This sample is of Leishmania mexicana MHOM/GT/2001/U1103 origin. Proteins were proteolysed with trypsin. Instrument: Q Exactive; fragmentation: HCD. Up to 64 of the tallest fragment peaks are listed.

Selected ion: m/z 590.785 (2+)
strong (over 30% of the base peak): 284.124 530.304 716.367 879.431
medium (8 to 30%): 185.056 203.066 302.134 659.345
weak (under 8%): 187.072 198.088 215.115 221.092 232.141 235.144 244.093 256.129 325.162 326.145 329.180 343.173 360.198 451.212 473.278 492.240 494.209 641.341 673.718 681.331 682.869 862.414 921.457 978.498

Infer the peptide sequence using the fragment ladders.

Given a precursor m/z of 590.785 and a charge of 2+, the neutral mass equals 1179.555 Da.

Reading from the C-terminal end, the y series starts at water plus a proton (19.018):
y2 232.141: +213.123 = a gap that may be G + R, or N + V (this step gives no order)
y3 360.198: +128.057 = Q
y4 473.278: +113.080 = L/I
y5 530.304: +57.026 = G
y6 659.345: +129.041 = E
y7 716.367: +57.022 = G
y8 879.431: +163.064 = Y
y9 978.498: +99.067 = V
Last y -> MH+ (whole peptide): 202.06 = a gap that may be A + M, or D + S (this step gives no order)

The b ladder begins at 1.007 (a proton) and is read from the N-terminus:
b2 203.066: +202.059 = a gap that may be A + M, or D + S (this step gives no order)
b3 302.134: +99.068 = V

Together the steps give <gap 202.059>VYGEGLQ<gap 213.123>, with each open stretch written as its mass. L stands for leucine or isoleucine, which have the same mass.

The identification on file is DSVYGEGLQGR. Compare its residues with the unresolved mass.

DS accounts for the 202.059 gap (calc. 202.059).
GR accounts for the 213.123 gap (calc. 213.123).
Calculated mass 1179.552 Da; observed 1179.555 Da.

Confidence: 0.99
Annotated peaks: y2 (232.141), y3 (360.198), y4 (473.278), y5 (530.304), y6 (659.345), y7 (716.367), y8 (879.431), y9 (978.498), b2 (203.066), b3 (302.134), y2-NH3 (215.115), y3-NH3 (343.173), y6-H2O (641.341), b2-H2O (185.056), b3-H2O (284.124), internal GE (187.072), internal YG (221.092), internal GEG (244.093)